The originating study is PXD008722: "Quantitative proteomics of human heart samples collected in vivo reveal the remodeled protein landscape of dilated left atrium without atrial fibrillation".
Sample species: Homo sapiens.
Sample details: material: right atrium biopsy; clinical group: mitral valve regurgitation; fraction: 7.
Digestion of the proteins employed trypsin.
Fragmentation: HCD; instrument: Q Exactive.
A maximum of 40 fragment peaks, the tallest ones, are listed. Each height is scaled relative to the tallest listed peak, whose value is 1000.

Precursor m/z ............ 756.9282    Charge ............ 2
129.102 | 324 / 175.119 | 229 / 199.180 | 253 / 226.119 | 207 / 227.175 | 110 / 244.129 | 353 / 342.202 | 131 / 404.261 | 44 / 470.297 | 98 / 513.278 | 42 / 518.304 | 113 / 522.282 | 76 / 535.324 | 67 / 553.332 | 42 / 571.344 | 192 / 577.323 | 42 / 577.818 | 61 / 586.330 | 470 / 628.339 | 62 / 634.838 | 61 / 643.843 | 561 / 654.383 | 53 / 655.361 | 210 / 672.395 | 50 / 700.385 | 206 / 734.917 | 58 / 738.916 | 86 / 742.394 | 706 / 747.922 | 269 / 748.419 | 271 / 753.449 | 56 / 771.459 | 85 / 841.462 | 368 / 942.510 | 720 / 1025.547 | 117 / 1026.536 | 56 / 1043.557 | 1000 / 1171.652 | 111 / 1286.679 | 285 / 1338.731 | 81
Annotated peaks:
ion	m/z
y1 +R	175.119
y3 +TK	404.261
y4 +N	518.304
y5 +H	655.361
y6 +S	742.394
y7 +V	841.462
y8 +T	942.510
y9 +T	1043.557
y9++	522.282
y10 +K	1171.652
y10++	586.330
y11 +D	1286.679
y11++	643.843
y12++ +L	700.385
b2 +LL	227.175
b3 +D	342.202
b4 +K	470.297
b5 +T	571.344
b6 +T	672.395
b7 +V	771.459
b12	1338.731
y9-H2O	1025.547
y9-NH3	1026.536
y9-H2O++	513.278
y10-H2O++	577.323
y10-NH3++	577.818
y11-H2O++	634.838
b5-H2O	553.332
b6-H2O	654.383
b7-H2O	753.449
a2	199.180
precursor-H2O++	747.922
precursor-NH3++	748.419
int DK	244.129
Likeliest peptide: LLDKTTVSHNTKR
Reliability: almost certain
Competing matches: n/a
PTMs: none
Theoretical neutral mass: 1511.8420 Da
Precursor mass error: -0.1 ppm
Matched intensity: 90%
Bonds covered: 11 of 12
Protein match: NADH-cytochrome b5 reductase 1 (CYB5R1, Q9UHQ9)
Location: 51-63
Observed mass: 1511.842 Da
Order taken from the database: T11-K12